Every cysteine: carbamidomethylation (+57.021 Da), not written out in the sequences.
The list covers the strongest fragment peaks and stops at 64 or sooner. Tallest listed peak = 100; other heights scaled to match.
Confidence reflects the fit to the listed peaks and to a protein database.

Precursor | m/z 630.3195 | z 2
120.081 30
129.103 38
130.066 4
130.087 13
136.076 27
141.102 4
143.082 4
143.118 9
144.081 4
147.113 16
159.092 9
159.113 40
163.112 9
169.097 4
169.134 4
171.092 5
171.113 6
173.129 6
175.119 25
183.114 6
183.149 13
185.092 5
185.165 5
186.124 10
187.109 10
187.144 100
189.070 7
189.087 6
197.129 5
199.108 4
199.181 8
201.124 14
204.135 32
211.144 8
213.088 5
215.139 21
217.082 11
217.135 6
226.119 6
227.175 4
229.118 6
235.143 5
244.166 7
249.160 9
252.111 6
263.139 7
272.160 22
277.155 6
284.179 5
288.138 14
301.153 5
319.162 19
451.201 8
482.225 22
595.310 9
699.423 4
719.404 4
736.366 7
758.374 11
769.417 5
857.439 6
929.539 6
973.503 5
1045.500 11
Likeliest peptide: TLGMVYIYDGK (prob. 99%)
Chemical formula: C58H90N12O17S
Cleavages seen: 9 of 10
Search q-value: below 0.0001
Neutral mass: 1258.624 Da
Ion assignments:
ion	m/z
a2	187.144
y1-H2O	129.103
y2	204.135
imm. Y	136.076
y4	482.225
b3	272.160
b2	215.139
y3	319.162
y1	147.113
int. GMV	288.138
y1-NH3	130.087
y6	758.374
y9	1045.500
y2-NH3	187.109
y2-H2O	186.124
int. LG-CO	143.118
y5	595.310
int. YI-CO	249.160
int. GMVY	451.201
a3	244.166
int. GM	189.070
int. VY	263.139
int. YI	277.155
y7	857.439
int. LG	171.113
y3-H2O	301.153
b2-H2O	197.129
int. VY-CO	235.143

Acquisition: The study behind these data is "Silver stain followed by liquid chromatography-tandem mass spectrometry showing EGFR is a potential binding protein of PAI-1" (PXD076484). Species: Homo sapiens. Experimental condition: strain: Panc-1; material: pancreatic ductal adenocarcinoma cells; treatment: pull-down with bait Flag-PAI-1; extract: anti-Flag immunoprecipitate. Enzyme used for proteolysis: trypsin. Instrument = Q Exactive Plus; fragmentation = HCD.